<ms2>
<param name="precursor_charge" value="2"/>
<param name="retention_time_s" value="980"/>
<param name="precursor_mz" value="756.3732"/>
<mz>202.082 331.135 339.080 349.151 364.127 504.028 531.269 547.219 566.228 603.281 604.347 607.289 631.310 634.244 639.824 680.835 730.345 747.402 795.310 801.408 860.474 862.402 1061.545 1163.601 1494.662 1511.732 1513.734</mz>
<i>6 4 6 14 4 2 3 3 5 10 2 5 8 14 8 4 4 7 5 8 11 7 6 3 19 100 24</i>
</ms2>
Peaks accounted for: 747.402 is y7; 860.474 is y8; 1163.601 is y11; 349.151 is b3; 331.135 is b3-H2O; 547.219 is b5-H2O; 634.244 is b6-H2O; 1511.732 is p
Peptide: FSNSESLGSVKNDK
Match confidence: 60%
Could also be: nothing close

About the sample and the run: Species of origin: Flavobacterium johnsoniae. For digestion, trypsin was used. Analysis was carried out on timsTOF Pro.